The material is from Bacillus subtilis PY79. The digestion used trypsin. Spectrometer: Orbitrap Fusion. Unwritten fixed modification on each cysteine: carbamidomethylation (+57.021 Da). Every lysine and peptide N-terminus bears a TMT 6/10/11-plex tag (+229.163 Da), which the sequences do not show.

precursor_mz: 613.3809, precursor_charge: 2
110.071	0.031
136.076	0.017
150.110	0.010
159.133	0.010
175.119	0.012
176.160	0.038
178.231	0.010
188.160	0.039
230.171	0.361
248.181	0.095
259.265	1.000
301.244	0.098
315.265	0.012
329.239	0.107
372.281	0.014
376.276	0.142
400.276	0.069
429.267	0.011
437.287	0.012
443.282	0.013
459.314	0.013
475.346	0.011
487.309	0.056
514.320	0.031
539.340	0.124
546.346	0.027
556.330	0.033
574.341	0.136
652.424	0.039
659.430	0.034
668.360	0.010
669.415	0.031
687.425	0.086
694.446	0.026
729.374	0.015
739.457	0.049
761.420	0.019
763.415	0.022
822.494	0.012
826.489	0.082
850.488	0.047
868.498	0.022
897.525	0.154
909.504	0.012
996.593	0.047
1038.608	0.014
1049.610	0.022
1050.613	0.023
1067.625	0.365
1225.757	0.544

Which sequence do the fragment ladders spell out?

The precursor, m/z 613.3809 with charge state 2+, has neutral mass 1224.747 Da.

The y-ion series, read from the C-terminus, with a start of 19.018 (water plus a proton):
y1 376.276: +357.258 = K(+229.16)
y2 539.340: +163.064 = Y
y3 652.424: +113.084 = L/I
y4 739.457: +87.033 = S
y5 826.489: +87.032 = S
y6 897.525: +71.036 = A
Gap from the last y ion to MH+: 328.23 = V with the terminal +229.16

Series: b; read from: N-terminus; start: a proton (1.007):
b1 329.239: +328.232 = V with the terminal +229.16
b2 400.276: +71.037 = A
b3 487.309: +87.033 = S
b4 574.341: +87.032 = S
b5 687.425: +113.084 = L/I
b6 850.488: +163.063 = Y
Spacing between the final b ion and MH+ minus water: 357.26 = K(+229.16)

Sequence matched: VASSIYK (theoretical mass 1224.748 Da). These steps cannot tell L from I.

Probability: 99%
Assigned peaks: 136.076 (Y immonium) | 230.171 (tag ion) | 301.244 (a1) | 329.239 (b1) | 372.281 (a2) | 376.276 (y1) | 400.276 (b2) | 459.314 (a3) | 487.309 (b3) | 539.340 (y2) | 546.346 (a4) | 556.330 (b4-H2O) | 574.341 (b4) | 652.424 (y3) | 659.430 (a5) | 669.415 (b5-H2O) | 687.425 (b5) | 739.457 (y4) | 822.494 (a6) | 826.489 (y5) | 850.488 (b6) | 897.525 (y6) | 1225.757 (precursor)